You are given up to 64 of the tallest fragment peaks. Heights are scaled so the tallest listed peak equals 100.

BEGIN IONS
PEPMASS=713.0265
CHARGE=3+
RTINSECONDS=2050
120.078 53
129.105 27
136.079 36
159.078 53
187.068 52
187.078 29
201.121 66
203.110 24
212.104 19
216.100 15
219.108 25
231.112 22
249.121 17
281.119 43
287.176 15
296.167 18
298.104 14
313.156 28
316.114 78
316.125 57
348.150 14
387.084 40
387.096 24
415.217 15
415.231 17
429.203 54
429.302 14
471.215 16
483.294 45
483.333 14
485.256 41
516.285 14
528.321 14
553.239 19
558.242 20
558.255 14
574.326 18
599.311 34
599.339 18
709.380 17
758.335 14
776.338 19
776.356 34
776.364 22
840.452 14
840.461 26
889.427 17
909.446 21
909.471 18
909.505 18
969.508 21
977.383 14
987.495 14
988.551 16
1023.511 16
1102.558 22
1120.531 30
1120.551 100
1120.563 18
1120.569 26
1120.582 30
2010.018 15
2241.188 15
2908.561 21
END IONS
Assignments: b3 at 316.114; b4 at 429.203; Imm-F at 120.078; a2 at 159.078; b2 at 187.068; int PNTTGK at 599.311; y10-H2O at 1102.558; b5 at 558.242; b7 at 776.338; y8 at 909.471; y10 at 1120.563; int TGKQ at 415.231; b8 at 889.427; y9 at 1023.511; b7-H2O at 758.335; b3-H2O at 298.104
Likeliest peptide: DAELEFAIQPNTTGKQLFD
Probability: 0.99
Molecular formula: C95H145N23O33; Theoretical neutral mass: 2136.0375 Da; Mass error: +9.4 ppm; Cleavages seen: 9 of 18; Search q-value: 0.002; Observed mass: 2136.058 Da; Stretches of unproven order: D1-A2, F6-A7, T12-D19

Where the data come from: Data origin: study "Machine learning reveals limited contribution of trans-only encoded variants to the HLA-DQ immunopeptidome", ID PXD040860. The biological source of the sample is Homo sapiens. Experimental condition: run type: fraction series; strain: IHW09090; material: HLA-homozygous B lymphoblastoid cells; medium: RPMI with 15% fetal bovine serum and sodium pyruvate; extract: HLA-DQ-bound peptides (SPVL3 antibody affinity eluate); fraction: RP-HPLC fraction 24. No protease step here; the peptides were measured undigested. The mass spectrometer was TripleTOF 5600.